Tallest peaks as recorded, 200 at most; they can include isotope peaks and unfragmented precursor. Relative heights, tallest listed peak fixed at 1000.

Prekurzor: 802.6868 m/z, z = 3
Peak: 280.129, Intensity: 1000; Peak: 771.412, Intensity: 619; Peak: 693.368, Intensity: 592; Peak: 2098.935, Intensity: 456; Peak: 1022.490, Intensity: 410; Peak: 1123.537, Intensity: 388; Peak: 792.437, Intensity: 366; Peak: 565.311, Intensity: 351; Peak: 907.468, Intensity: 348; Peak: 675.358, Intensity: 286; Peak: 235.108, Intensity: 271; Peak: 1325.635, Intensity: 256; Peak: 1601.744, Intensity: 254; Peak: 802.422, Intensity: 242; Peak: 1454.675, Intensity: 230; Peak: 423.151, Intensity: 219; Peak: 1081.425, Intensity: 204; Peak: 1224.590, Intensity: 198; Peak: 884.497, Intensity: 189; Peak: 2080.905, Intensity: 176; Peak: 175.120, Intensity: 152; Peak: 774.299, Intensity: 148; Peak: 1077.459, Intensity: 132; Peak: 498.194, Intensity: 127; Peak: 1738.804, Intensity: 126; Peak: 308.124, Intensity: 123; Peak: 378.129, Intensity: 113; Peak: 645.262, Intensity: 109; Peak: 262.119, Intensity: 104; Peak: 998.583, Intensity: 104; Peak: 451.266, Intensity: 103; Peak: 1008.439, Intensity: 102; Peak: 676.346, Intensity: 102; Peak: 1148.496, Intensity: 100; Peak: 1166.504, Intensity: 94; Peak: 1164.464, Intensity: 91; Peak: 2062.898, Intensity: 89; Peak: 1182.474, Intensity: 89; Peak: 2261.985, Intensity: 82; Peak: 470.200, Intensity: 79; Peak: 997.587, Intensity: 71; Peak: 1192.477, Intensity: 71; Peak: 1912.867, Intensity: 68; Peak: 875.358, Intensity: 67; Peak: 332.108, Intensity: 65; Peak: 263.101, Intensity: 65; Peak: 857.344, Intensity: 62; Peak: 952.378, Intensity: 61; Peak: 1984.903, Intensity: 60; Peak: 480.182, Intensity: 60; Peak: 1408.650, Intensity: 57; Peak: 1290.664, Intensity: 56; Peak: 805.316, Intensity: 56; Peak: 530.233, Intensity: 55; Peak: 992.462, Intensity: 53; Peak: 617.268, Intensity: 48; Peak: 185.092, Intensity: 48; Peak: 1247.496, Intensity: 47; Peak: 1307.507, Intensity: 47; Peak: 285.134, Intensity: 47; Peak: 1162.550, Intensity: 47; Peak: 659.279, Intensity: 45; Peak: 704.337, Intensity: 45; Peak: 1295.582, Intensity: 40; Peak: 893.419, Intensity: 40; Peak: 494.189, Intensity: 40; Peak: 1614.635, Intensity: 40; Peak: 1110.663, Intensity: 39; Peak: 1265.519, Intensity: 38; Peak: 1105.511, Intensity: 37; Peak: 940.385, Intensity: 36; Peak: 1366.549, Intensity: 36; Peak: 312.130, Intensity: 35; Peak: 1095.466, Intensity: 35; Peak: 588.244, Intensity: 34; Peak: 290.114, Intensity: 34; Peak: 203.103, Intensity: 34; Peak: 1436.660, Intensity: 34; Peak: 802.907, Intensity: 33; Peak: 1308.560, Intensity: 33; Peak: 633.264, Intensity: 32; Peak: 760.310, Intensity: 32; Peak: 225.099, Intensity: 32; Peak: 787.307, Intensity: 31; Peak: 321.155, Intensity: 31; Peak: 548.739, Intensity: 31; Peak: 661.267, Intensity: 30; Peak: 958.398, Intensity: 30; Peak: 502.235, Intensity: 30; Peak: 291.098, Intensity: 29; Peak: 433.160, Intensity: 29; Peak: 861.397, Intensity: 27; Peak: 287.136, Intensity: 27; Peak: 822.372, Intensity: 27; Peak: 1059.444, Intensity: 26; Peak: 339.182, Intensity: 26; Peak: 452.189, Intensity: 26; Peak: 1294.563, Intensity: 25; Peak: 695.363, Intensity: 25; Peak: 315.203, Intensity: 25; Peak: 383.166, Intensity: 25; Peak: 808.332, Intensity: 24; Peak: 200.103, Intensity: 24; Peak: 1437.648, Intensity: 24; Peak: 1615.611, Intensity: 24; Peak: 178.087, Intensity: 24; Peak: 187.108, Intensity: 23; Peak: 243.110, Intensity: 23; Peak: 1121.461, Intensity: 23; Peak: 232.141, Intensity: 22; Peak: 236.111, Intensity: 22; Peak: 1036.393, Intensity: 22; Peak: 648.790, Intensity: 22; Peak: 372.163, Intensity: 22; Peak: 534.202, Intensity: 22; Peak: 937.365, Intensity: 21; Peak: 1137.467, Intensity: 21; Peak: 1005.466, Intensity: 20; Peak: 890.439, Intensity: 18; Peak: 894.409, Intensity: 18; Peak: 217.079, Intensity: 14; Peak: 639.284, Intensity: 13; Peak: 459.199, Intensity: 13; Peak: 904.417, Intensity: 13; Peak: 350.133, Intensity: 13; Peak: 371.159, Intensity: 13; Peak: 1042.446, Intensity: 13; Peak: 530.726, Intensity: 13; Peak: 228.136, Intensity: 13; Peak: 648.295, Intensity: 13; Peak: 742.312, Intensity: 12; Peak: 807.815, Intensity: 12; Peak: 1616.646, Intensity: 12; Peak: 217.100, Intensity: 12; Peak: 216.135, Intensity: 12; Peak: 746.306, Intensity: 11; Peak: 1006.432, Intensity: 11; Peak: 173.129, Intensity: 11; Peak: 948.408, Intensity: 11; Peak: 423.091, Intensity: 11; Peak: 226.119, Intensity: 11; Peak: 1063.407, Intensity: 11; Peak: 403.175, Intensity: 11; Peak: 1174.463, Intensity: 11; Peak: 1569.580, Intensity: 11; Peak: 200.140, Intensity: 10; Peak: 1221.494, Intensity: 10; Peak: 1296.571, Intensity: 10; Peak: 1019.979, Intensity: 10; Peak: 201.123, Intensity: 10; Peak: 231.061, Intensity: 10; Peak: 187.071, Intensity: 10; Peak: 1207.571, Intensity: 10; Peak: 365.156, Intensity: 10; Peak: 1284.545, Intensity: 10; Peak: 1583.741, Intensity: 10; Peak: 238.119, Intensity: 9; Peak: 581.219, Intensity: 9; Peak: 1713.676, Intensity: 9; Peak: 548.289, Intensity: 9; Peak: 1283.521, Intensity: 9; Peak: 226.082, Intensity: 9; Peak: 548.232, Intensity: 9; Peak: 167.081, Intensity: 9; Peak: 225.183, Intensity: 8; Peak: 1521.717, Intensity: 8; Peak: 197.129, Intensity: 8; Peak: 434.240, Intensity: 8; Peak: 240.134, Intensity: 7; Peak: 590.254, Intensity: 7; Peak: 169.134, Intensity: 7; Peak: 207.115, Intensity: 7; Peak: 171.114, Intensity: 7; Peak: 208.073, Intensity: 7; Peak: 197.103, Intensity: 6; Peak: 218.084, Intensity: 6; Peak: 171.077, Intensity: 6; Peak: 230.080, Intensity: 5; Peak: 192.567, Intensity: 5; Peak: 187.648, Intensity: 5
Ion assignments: 280.13 [a2]; 693.37 [y5]; 2098.94 [y18]; 1022.49 [y8]; 1123.54 [y9]; 792.44 [y6]; 565.31 [y4]; 907.47 [y7]; 1325.64 [y11]; 1601.74 [y13]; 1454.68 [y12]; 423.15 [b3]; 1081.43 [b9]; 1224.59 [y10]; 2080.91 [y18-18]; 175.12 [y1]; 1738.80 [y14]; 308.12 [b2]; 451.27 [y3]; 676.35 [y5-17]; 1164.46 [b10-18]; 1182.47 [b10]; 2261.99 [y19]; 1912.87 [y16]; 332.11 [int. TDD]; 857.34 [b15(2+)]; 952.38 [b8]; 805.32 [b7]; 992.46 [y17(2+)]; 185.09 [int. TT-18]; 285.13 [int. HF]; 494.19 [b4]; 1614.64 [b14]; 1265.52 [b11-18]; 1366.55 [b12-18]; 312.13 [int. SSH]; 290.11 [b2-18]; 203.10 [int. TT]; 1436.66 [y12-18]; 633.26 [b11-18(2+)]; 225.10 [int. SH]; 787.31 [b7-18]; 321.16 [y2-17]; 433.16 [int. TTDD]; 861.40 [y14-17(2+)]; 383.17 [int. ASSH]; 243.11 [int. QN]; 1005.47 [y8-17]; 890.44 [y7-17]; 459.20 [int. SSHF]; 904.42 [y15-18(2+)]; 350.13 [int. YDA]; 228.14 [int. VQ]; 807.82 [b14(2+)]; 1063.41 [b9-18]; 200.14 [int. VQ-28]; 231.06 [int. DD]; 187.07 [int. DA]; 1207.57 [y10-17]; 1583.74 [y13-18]; 581.22 [b5]; 1713.68 [b15]; 548.29 [y4-17]; 1283.52 [b11]; 434.24 [y3-17]; 197.10 [int. SH-28]
Top hit: (cam)-SYDASSHFETTTDDVQNIYR (0.75)
Precursor neutral mass: 2405.039 Da

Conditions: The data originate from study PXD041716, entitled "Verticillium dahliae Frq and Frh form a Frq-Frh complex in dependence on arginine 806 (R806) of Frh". Organism: Verticillium dahliae JR2. Experimental condition: strain: JR2; material: mycelium; medium: simulated xylem medium; time: 2 days; extract: GFP pull-down eluate. The proteins underwent trypsin digestion. Acquisition instrument: Q Exactive HF. Fragments with a clear isotope pattern were recalculated as singly charged ions.